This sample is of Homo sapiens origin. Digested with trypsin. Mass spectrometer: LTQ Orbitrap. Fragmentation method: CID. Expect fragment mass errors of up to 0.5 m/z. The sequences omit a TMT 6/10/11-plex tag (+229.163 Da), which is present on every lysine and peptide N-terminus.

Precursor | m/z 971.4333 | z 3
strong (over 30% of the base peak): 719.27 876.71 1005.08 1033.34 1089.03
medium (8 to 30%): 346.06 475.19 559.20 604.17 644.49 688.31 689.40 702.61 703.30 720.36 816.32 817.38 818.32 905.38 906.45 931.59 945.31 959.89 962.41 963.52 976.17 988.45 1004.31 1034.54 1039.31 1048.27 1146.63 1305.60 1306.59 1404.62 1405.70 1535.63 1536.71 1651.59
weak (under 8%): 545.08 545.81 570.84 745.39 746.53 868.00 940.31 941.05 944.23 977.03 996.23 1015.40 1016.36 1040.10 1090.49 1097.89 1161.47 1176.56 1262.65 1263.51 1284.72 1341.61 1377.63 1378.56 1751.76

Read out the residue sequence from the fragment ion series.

For the precursor at m/z 971.4333 in charge state 3+, the neutral mass is 2911.278 Da.

y ions, from the C-terminus, starting at water plus a proton (19.018):
y? 346.06: +327.04 = residues left unassigned
y? 475.19: +129.13 = E
y? 604.17: +128.98 = E
y? 719.27: +115.10 = D
y? 818.32: +99.05 = V
y? 905.38: +87.06 = S
y? 962.41: +57.03 = G
y? 1033.34: +70.93 = A
y? 1161.47: +128.13 = Q
y? 1262.65: +101.18 = T
y? 1377.63: +114.98 = D
Step from the last y ion to MH+: 1534.66 = residues left unassigned

We read the b series from the N-terminus, starting from a proton (1.007):
b? 559.20: +558.19 = residues left unassigned
b? 688.31: +129.11 = E
b? 745.39: +57.08 = G
b? 816.32: +70.93 = A
b? 988.45: +172.13 = a gap that fits A + T, or D + G (order open)
b? 1176.56: +188.11 = a gap that fits G + M, or S + T (order open)
b? 1305.60: +129.04 = E
b? 1404.62: +99.02 = V
b? 1535.63: +131.01 = M
b? 1751.76: +216.13 = a gap that fits C + L/I, or D + T, or E + S (order open)

That gives [558.19 Da]EGA[172.13 Da][188.11 Da]EVMDTQAGSVDEE[327.04 Da]; these steps do not settle the rest.

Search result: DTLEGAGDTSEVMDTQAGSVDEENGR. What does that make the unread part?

[TMT6plex]-DTL accounts for the 558.19 gap (calc. 558.322).
GD accounts for the 172.13 gap (calc. 172.048).
TS accounts for the 188.11 gap (calc. 188.080).
NGR accounts for the 327.04 gap (calc. 327.166).
Calculated mass 2911.283 Da; observed 2911.278 Da.

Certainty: 99%
Explained peaks:
346.06  y3
475.19  y4
559.20  b3
604.17  y5
688.31  b4
719.27  y6
720.36  y6 isotope
745.39  b5
816.32  b6
817.38  b6 isotope
818.32  y7
876.71  b15++
905.38  y8
906.45  y8 isotope
931.59  b16-H2O++
940.31  b16++
945.31  y9-NH3
962.41  y9
963.52  y9 isotope
976.17  b17++
988.45  b8
1004.31  b18++
1015.40  y10-H2O
1033.34  y10
1048.27  b19++
1161.47  y11
1176.56  b10
1262.65  y12
1284.72  y25++
1305.60  b11
1306.59  b11 isotope
1377.63  y13
1378.56  y13 isotope
1404.62  b12
1405.70  b12 isotope
1535.63  b13
1536.71  b13 isotope
1751.76  b15